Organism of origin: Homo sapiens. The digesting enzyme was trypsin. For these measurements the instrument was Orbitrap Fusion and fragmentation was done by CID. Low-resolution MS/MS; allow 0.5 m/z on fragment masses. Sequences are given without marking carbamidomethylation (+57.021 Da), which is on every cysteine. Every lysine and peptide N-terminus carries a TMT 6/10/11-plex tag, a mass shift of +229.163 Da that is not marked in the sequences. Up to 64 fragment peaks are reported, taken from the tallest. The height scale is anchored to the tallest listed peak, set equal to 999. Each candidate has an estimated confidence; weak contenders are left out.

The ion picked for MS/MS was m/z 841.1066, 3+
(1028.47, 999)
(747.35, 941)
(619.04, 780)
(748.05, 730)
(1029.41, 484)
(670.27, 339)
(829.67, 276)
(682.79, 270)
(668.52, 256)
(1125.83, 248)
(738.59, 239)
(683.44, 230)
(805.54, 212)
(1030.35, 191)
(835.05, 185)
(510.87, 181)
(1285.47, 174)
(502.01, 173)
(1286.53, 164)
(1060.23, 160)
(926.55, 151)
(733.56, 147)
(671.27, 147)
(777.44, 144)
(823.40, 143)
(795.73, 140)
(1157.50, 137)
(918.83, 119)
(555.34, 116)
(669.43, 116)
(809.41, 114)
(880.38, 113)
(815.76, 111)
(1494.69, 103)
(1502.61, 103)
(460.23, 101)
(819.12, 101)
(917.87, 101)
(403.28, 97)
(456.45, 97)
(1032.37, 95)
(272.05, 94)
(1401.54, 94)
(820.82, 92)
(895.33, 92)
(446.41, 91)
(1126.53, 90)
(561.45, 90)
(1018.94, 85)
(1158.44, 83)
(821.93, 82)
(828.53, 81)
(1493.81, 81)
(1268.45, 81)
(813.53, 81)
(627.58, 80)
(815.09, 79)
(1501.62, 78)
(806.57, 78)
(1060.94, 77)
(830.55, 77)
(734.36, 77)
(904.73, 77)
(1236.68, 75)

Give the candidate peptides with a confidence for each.
1. LLVLHSQTDQEPTCPLGMPR (99%)

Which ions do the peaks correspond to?
272.05 (y2); 403.28 (y3); 460.23 (y4); 670.27 (y6); 1028.47 (y9); 1157.50 (y10); 1285.47 (y11); 1501.62 (y13); 815.76 (y14²⁺); 456.45 (b2); 555.34 (b3); 668.52 (b4); 805.54 (b5); 510.87 (b7²⁺); 561.45 (b8²⁺); 1236.68 (b9); 682.79 (b10²⁺); 1493.81 (b11); 747.35 (b11²⁺); 926.55 (b14²⁺); 1060.23 (b17²⁺); 1125.83 (b18²⁺); 738.59 (b11-H2O²⁺); 619.04 (b9²⁺ or y16³⁺); 669.43 (b4 isotope); 671.27 (y6 isotope); 806.57 (b5 isotope); 1029.41 (y9 isotope); 1158.44 (y10 isotope); 1286.53 (y11 isotope)

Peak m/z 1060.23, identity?
The signal at m/z 1060.23 corresponds to b17²⁺, namely the first 17 residues (LLVLHSQTDQEPTCPLG), charge 2+.

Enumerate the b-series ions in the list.
b2, b3, b4, b5, b7, b8, b9, b10, b11, b14, b17 and b18.

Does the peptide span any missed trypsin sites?
The peptide contains none.